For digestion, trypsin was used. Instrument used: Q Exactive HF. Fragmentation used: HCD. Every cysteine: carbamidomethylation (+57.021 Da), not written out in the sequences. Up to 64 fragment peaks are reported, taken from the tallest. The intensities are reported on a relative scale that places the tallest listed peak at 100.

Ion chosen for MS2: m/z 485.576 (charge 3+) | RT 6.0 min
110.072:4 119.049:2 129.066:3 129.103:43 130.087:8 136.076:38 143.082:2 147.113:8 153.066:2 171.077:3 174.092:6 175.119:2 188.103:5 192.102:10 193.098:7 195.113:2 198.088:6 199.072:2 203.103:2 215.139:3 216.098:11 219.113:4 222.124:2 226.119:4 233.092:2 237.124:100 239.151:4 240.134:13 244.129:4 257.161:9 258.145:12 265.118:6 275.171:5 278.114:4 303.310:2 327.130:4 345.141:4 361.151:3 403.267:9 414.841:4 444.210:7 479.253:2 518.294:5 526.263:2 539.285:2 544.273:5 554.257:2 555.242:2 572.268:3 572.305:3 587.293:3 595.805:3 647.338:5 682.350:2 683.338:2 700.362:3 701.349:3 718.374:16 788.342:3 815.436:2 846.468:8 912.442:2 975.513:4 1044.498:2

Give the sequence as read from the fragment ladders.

For the precursor at m/z 485.576 in charge state 3+, the neutral mass is 1453.706 Da.

y ions, from the C-terminus, starting at water plus a proton (19.018):
y1 147.113: +128.095 = K
y2 275.171: +128.058 = Q
y3 403.267: +128.096 = K
y4 518.294: +115.027 = D
y5 647.338: +129.044 = E
y6 718.374: +71.036 = A
y7 846.468: +128.094 = K
y8 975.513: +129.045 = E
Difference between MH+ and the last y ion: 479.20 = unidentified residues

Sequence with mass gaps: <gap 479.20>EKAEDKQK.

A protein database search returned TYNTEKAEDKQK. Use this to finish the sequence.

479.20 = TYNT (calculated 479.202)
Whole peptide: calculated 1453.705 Da, measured 1453.706.

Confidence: 0.99
Explained peaks:
y1: 147.11
y2: 275.17
y3: 403.27
y4: 518.29
y5: 647.34
y6: 718.37
y7: 846.47
y8: 975.51
y10^2: 595.81
b2: 265.12
y1-H2O: 129.10
y1-NH3: 130.09
y2-H2O: 257.16
y2-NH3: 258.15
y6-H2O: 700.36
y6-NH3: 701.35
y8-H2O^2: 479.25
y10-NH3^2: 587.29
b3-H2O: 361.15
a2: 237.12
int(NT-CO): 188.10
int(NT-H2O): 198.09
int(NT): 216.10
int(DK): 244.13
int(YN): 278.11
int(NTE-H2O): 327.13
int(NTE): 345.14
int(KAED): 444.21
imm Y: 136.08